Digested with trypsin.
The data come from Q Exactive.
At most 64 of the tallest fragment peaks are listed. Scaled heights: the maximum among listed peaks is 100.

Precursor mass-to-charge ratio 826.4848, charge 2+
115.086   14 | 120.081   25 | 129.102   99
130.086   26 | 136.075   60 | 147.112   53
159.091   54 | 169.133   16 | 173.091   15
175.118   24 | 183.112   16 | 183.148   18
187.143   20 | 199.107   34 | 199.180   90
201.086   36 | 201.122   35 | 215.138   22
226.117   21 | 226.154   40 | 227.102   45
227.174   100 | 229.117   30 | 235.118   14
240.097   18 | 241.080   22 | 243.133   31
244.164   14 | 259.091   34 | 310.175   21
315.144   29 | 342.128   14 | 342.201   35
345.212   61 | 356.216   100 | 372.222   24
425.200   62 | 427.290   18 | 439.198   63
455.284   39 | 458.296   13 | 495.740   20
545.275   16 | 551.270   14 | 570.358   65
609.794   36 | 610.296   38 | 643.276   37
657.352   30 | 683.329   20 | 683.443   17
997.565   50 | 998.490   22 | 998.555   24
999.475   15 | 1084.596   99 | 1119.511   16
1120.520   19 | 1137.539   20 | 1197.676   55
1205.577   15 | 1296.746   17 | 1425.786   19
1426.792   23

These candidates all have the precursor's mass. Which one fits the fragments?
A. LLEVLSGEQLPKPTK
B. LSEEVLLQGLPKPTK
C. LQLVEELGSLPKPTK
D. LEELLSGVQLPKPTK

Choice A, LLEVLSGEQLPKPTK.

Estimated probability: 0.99
Ion assignments: 147.112 is y(1), 345.212 is y(3), 570.358 is y(5), 683.443 is y(6), 997.565 is y(9), 1084.596 is y(10), 1197.676 is y(11), 1296.746 is y(12), 1425.786 is y(13), 227.174 is b(2), 356.216 is b(3), 455.284 is b(4), 129.102 is y(1)-H2O, 130.086 is y(1)-NH3, 199.180 is a(2), 427.290 is a(4), 342.201 is LEV internal, 1426.792 is y(13) iso1